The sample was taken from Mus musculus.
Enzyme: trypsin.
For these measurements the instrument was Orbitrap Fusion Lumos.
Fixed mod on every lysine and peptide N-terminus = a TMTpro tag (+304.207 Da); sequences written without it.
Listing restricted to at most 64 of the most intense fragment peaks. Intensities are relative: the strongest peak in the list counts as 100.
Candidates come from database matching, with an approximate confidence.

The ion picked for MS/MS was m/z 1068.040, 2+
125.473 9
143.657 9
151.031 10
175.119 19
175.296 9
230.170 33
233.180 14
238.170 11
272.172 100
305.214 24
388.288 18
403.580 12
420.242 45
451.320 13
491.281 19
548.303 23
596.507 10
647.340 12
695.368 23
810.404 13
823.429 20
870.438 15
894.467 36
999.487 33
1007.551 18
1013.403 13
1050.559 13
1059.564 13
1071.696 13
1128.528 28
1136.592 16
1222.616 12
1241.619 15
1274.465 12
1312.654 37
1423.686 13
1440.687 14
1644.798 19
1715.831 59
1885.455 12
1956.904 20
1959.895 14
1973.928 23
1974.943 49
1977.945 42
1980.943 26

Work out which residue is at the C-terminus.
Arginine (R).

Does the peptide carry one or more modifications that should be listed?
No, none to report.

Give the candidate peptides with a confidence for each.
1. DAGFQALEEQNQVEPR (confidence 0.99)

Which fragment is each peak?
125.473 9 unknown
143.657 9 unknown
151.031 10 unknown
175.119 19 y1
175.296 9 unknown
230.170 33 unknown
233.180 14 unknown
238.170 11 unknown
272.172 100 y2
305.214 24 cleaved tag
388.288 18 unknown
403.580 12 unknown
420.242 45 b1
451.320 13 unknown
491.281 19 b2
548.303 23 b3
596.507 10 unknown
647.340 12 unknown
695.368 23 b4
810.404 13 unknown
823.429 20 b5
870.438 15 y7
894.467 36 b6
999.487 33 y8
1007.551 18 b7
1013.403 13 unknown
1050.559 13 unknown
1059.564 13 unknown
1071.696 13 unknown
1128.528 28 y9
1136.592 16 b8
1222.616 12 unknown
1241.619 15 y10
1274.465 12 unknown
1312.654 37 y11
1423.686 13 y12-NH3
1440.687 14 unknown
1644.798 19 y14
1715.831 59 y15
1885.455 12 unknown
1956.904 20 unknown
1959.895 14 unknown
1973.928 23 unknown
1974.943 49 unknown
1977.945 42 unknown
1980.943 26 unknown

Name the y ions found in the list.
y1, y2, y7, y8, y9, y10, y11, y14 and y15.

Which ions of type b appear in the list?
b1, b2, b3, b4, b5, b6, b7 and b8.

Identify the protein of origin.
Golgi integral membrane protein 4 (Golim4, Q8BXA1), residues 277 to 292.